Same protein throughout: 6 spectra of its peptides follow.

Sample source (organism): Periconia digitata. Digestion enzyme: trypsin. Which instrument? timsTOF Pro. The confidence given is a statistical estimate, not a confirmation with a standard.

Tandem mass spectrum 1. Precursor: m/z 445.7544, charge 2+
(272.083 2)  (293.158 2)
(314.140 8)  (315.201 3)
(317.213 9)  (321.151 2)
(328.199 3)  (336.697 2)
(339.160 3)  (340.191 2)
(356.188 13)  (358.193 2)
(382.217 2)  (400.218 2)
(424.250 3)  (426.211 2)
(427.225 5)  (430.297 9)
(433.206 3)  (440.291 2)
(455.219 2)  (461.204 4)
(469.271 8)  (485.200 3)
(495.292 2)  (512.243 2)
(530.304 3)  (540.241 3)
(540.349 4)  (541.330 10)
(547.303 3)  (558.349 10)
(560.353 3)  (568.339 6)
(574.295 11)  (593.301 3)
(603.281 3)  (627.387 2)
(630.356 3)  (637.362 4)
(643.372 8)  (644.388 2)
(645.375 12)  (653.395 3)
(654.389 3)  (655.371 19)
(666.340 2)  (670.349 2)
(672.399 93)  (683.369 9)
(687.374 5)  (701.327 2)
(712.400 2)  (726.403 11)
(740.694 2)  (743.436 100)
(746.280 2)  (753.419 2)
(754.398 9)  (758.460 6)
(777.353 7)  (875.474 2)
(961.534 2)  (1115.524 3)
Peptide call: FANQLIGK, confident, 99%
What each peak is: 314.140: int ANQ; 317.213: y3; 336.697: y6^2; 356.188: int NQL; 427.225: int ANQL; 430.297: y4; 461.204: b4; 469.271: int NQLI; 541.330: y5-NH3; 558.349: y5; 574.295: b5; 655.371: y6-NH3; 670.349: b6-NH3; 672.399: y6; 687.374: b6; 726.403: y7-NH3; 743.436: y7

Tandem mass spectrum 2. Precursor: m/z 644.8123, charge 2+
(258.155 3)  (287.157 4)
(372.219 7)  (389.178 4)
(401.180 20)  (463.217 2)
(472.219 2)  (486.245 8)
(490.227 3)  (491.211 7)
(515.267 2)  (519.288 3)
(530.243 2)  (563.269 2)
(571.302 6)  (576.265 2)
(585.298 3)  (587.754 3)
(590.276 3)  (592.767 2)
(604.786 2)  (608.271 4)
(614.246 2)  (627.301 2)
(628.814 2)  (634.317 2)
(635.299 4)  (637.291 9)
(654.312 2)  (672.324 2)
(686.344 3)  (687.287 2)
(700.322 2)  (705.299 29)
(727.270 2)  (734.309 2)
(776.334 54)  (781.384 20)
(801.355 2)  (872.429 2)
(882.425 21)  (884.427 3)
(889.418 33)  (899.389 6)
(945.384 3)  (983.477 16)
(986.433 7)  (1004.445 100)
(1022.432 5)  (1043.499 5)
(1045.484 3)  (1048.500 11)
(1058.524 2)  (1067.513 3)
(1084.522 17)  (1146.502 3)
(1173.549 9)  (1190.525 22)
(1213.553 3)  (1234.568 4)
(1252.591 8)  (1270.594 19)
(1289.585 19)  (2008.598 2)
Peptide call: GFTTTFDFPQK, confident, 99%
What each peak is: 372.219: y3; 389.178: b4-H2O; 490.227: b5-H2O; 519.288: y4; 634.317: y5; 637.291: b6-H2O; 781.384: y6; 882.425: y7; 899.389: b8-H2O; 983.477: y8; 1067.513: y9-NH3; 1084.522: y9
Probable co-eluting peptide: VWDLADVDGDGK [z=2] - 401.180: b3; 585.298: b5; 590.276: y6; 700.322: b6; 705.299: y7; 776.334: y8; 889.418: y9; 1004.445: y10; 1190.525: y11

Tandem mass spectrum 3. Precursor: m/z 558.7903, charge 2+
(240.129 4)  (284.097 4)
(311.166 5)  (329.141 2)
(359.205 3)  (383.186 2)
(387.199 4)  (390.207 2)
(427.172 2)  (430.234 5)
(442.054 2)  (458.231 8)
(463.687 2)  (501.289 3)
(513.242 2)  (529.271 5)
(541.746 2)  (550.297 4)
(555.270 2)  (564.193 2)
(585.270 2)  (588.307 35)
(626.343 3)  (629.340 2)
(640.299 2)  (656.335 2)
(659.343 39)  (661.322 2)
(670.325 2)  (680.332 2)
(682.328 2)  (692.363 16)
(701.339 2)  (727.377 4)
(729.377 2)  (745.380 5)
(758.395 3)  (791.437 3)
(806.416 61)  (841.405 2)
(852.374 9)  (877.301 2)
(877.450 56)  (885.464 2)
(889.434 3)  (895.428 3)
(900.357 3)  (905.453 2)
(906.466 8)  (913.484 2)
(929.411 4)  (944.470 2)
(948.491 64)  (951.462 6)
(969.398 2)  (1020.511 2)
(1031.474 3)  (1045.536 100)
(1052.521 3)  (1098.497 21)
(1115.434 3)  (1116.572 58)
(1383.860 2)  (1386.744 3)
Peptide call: APAAFAPTWGK, confident, 99%
What each peak is: 240.129: b3; 311.166: b4; 387.199: int PAAF; 390.207: y3; 430.234: y8-H2O^2; 458.231: b5; 529.271: b6; 588.307: y5; 659.343: y6; 727.377: b8; 806.416: y7; 877.450: y8; 895.428: b9-H2O; 948.491: y9; 1045.536: y10; 1116.572: prec

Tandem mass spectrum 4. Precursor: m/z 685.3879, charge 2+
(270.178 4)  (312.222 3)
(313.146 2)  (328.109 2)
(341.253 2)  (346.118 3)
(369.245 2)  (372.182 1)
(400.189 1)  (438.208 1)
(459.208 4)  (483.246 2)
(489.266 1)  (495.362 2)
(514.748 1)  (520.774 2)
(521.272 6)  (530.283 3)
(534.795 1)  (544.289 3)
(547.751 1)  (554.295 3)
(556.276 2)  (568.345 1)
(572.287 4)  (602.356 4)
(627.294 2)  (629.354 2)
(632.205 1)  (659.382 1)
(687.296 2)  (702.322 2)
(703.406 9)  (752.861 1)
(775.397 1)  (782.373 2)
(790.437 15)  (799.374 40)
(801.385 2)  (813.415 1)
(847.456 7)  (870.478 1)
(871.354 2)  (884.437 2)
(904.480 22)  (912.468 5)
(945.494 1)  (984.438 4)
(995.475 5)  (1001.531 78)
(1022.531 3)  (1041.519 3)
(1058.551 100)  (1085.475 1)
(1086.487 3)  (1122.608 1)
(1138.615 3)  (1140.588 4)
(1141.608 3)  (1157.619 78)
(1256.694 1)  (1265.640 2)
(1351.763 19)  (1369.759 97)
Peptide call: LVVGPGGSTINSIR, confident, 99%
What each peak is: 312.222: b3; 341.253: a4; 369.245: b4; 520.774: y11-H2O^2; 521.272: y11-NH3^2; 602.356: y5; 703.406: y6; 790.437: y7; 847.456: y8; 904.480: y9; 1001.531: y10; 1041.519: y11-NH3; 1058.551: y11; 1140.588: y12-NH3; 1157.619: y12; 1256.694: y13
Probable co-eluting peptide: TEDLLPPDDVEK [z=2] - 459.208: b4; 572.287: b5; 702.322: y6; 799.374: y7

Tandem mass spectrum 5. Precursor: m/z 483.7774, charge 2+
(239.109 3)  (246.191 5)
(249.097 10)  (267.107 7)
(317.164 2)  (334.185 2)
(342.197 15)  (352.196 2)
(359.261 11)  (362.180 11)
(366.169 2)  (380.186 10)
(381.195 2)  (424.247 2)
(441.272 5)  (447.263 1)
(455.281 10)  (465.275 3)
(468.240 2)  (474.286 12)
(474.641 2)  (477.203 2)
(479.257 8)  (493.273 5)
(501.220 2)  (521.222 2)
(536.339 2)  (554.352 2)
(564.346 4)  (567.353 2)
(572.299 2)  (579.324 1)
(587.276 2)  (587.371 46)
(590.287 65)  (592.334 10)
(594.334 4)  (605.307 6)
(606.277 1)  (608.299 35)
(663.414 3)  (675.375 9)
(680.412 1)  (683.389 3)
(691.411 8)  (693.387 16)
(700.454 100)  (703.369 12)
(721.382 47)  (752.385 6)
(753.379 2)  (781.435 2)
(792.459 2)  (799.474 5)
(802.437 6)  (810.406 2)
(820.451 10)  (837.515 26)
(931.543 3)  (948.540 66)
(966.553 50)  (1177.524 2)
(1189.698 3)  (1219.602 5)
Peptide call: EHILDLVK, confident, 99%
What each peak is: 239.109: a2; 249.097: b2-H2O; 267.107: b2; 342.197: int ILD; 352.196: a3; 359.261: y3; 362.180: b3-H2O; 380.186: b3; 455.281: int ILDL; 465.275: a4; 474.286: y4; 479.257: int HILD; 493.273: b4; 587.371: y5; 590.287: b5-H2O; 608.299: b5; 693.387: a6; 700.454: y6; 703.369: b6-H2O; 721.382: b6; 792.459: a7; 802.437: b7-H2O; 820.451: b7; 837.515: y7; 966.553: prec

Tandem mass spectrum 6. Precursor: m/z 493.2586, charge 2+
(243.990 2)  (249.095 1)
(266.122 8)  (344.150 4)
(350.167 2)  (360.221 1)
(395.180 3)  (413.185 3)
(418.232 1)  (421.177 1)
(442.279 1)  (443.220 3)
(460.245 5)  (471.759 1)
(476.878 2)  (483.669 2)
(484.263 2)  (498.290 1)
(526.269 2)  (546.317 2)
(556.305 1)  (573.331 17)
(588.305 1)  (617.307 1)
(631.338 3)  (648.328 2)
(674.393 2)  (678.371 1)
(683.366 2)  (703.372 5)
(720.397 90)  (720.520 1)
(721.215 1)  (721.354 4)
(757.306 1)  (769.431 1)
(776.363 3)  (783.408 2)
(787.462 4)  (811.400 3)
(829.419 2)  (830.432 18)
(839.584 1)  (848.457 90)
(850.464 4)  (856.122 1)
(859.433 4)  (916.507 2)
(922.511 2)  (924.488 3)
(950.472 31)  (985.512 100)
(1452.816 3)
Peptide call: HQFIVGER, confident, 99%
What each peak is: 249.095: b2-NH3; 266.122: b2; 344.150: y3-NH3; 360.221: int FIV; 395.180: b3-H2O; 413.185: b3; 443.220: y4-NH3; 460.245: y4; 484.263: prec-H2O^2; 526.269: b4; 556.305: y5-NH3; 573.331: y5; 703.372: y6-NH3; 720.397: y6; 783.408: a7; 811.400: b7; 830.432: y7-H2O; 848.457: y7; 985.512: prec

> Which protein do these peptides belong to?
K Homology domain-containing protein (PDIGIT_LOCUS5230, A0A9W4XKT4).

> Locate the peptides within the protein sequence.
APAAFAPTWGK (99-109), HQFIVGER (418-425), GFTTTFDFPQK (731-741), FANQLIGK (742-749), EHILDLVK (1110-1117), LVVGPGGSTINSIR (1257-1270).

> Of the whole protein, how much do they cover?
60 of 1320 residues (5%).